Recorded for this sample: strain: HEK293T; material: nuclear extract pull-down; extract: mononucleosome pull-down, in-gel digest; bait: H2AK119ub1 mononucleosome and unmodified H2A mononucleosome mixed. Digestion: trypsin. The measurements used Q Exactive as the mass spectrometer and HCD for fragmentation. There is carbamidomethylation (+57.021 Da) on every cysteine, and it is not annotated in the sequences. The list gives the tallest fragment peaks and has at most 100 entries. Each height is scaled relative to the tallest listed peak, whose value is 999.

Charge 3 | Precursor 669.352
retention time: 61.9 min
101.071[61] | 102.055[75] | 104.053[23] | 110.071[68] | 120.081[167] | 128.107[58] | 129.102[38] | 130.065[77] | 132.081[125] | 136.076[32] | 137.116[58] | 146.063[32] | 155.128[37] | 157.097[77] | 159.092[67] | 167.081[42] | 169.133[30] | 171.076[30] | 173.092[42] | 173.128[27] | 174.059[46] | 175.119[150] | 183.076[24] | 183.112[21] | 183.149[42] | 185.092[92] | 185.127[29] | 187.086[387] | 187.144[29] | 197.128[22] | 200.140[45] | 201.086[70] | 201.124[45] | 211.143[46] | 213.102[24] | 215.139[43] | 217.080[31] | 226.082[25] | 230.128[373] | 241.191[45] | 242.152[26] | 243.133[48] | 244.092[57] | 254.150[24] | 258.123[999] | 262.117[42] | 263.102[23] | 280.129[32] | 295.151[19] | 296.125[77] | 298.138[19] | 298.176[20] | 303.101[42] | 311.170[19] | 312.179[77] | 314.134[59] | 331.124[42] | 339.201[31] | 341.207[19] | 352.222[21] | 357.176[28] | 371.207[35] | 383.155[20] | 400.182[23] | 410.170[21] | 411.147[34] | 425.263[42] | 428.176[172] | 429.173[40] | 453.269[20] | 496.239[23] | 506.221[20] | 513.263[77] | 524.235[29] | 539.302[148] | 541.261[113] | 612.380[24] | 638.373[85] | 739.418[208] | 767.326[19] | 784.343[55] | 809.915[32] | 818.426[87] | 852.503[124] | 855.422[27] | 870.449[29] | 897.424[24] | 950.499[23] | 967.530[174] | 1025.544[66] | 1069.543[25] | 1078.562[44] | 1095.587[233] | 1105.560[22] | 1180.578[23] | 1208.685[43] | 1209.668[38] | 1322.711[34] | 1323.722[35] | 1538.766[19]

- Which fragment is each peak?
  y1: 175.12
y2: 312.18
y3: 425.26
y4: 539.30
y5: 638.37
y6: 739.42
y7: 852.50
y8: 967.53
y9: 1095.59
y10: 1208.69
y11: 1322.71
y14++: 818.43
b2: 258.12
b3: 371.21
y2-NH3: 295.15
y8-NH3: 950.50
y9-NH3: 1078.56
y14-NH3++: 809.92
a2: 230.13
int(PS-CO): 157.10
int(PS-H2O): 167.08
int(TV-CO): 173.13
int(TV-H2O): 183.11
int(IP-CO): 183.15
int(PS): 185.09
int(IT-CO): 187.14
int(IT-H2O): 197.13
int(TV): 201.12
int(IP): 211.14
int(IT): 215.14
int(SE): 217.08
int(EN-H2O): 226.08
int(EN): 244.09
int(PSE-H2O): 296.13
int(IPS): 298.18
int(PSE): 314.13
int(SEN): 331.12
int(ENI): 357.18
int(PSEN): 428.18
int(PSENI): 541.26
immonium Q: 101.07
immonium E: 102.06
immonium H: 110.07
immonium W: 159.09
y11 iso1: 1323.72

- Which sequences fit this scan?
  AWIPSENIQDITVNIHR - 0.99

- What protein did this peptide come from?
  Zinc finger MYND domain-containing protein 11 (ZMYND11, Q15326), residues 318 to 334.

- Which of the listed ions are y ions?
  y1, y2, y3, y4, y5, y6, y7, y8, y9, y10, y11 and y14.